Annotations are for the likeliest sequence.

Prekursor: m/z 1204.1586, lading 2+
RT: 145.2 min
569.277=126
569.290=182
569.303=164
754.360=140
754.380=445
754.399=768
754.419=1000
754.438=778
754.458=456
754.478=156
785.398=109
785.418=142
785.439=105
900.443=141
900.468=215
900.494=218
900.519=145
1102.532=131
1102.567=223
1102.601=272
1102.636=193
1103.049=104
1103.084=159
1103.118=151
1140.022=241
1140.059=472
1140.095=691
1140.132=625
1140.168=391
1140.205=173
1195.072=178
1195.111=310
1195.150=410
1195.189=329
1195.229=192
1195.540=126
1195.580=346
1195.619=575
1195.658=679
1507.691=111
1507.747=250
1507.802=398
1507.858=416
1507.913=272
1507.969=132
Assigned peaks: 569.290 (internal PGSLVD); 569.303 (internal PVRDT); 754.419 (y13(2+)); 754.438 (b14(2+)); 785.418 (y7); 900.443 (y8); 900.494 (b9); 1102.601 (b20(2+)); 1195.150 (precursor-H2O(2+)); 1195.658 (precursor-NH3(2+)); 1507.858 (b14)
Call: AFLPGSLVDVRPVRDTTHLEGK
Match confidence: tentative
Precursor neutral mass: 2406.303 Da

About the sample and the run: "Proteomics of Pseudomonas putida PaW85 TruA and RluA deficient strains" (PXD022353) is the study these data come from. organism=Pseudomonas putida KT2440. Experimental condition: strain: PaW85 (KT2440 isogenic); material: whole cells; genotype: truA deletion; medium: M9 glucose + casamino acids; time: mid-log phase. The proteins underwent trypsin digestion. MS used: LTQ Orbitrap XL.